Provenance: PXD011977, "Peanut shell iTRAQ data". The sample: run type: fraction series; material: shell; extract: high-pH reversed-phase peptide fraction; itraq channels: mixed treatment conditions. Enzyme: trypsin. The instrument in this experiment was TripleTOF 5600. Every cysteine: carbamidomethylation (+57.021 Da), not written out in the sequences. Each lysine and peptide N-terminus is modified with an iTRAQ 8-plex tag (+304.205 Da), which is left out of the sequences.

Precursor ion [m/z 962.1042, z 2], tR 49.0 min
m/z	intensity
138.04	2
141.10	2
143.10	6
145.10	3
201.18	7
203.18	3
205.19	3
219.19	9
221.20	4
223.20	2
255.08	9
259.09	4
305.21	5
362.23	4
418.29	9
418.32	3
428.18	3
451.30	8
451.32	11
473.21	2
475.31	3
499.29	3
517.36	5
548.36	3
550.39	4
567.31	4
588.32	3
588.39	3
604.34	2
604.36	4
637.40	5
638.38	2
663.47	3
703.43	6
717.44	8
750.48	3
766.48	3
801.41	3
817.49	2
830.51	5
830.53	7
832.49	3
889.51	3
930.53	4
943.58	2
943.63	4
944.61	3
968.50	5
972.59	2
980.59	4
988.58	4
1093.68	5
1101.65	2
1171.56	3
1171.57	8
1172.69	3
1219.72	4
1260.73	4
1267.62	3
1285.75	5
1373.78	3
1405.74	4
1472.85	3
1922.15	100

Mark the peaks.
305.21 [whole tag], 362.23 [b1], 451.32 [y1], 550.39 [y2], 604.36 [b3], 663.47 [y3], 717.44 [b4], 830.53 [b5], 980.59 [y6], 1093.68 [y7], 1260.73 [b9]

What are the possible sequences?
GIELILSTEIVK (0.99)

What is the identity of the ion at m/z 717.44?
The peak at m/z 717.44 is the ion b4, which here means the first 4 residues (GIEL), charge 1+.

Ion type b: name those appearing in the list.
b1, b3, b4, b5 and b9.

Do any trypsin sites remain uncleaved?
None.